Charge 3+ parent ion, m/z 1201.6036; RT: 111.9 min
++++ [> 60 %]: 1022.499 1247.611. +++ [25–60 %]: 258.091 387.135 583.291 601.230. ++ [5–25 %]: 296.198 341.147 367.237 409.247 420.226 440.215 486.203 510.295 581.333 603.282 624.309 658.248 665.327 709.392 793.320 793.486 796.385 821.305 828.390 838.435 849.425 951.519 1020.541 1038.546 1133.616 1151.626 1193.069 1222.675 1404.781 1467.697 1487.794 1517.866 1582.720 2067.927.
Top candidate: ILSAPPTLTAGAELSLPC(cam)EVDGYPQPENVYWSK
How sure: strong, 90%
Next best: none in contention
Modifications: carbamidomethylation on C18 | Bonds covered: 9 of 32 | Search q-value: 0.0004 | Observed mass: 3601.789 Da | Order not fixed by the main ion series: I1-L8, T9-E13, L14-L16, P17-V20, G22-Y23, P24-Q25, P26-V29, W31-K33
Peak annotations: int(PC(cam)) 258.091, b3-H2O 296.198, int(PEN) 341.147, b4-H2O 367.237, int(PC(cam)E) 387.135, int(PPTL) 409.247, y3 420.226, int(PENV) 440.215, int(PC(cam)EV) 486.203, int(PPTLT) 510.295, int(PPTLTA) 581.333, y4 583.291, int(PC(cam)EVD) 601.230, int(PENVY) 603.282, y10 2+ 624.309, int(PC(cam)EVDG) 658.248, y5-NH3 665.327, b8 793.486, y8 1022.499, b13 1222.675, y10 1247.611, b15-H2O 1404.781, y12 1467.697, b16-H2O 1517.866, y13 1582.720, y17 2067.927

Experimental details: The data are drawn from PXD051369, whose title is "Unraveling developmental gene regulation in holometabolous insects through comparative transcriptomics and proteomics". Biological source: Bombyx mori. The sample: material: whole animal; time: pupa, day 3 post-pupation; stage: pupa. Digestion protease: trypsin. Data were collected with HCD fragmentation on Orbitrap Exploris 480.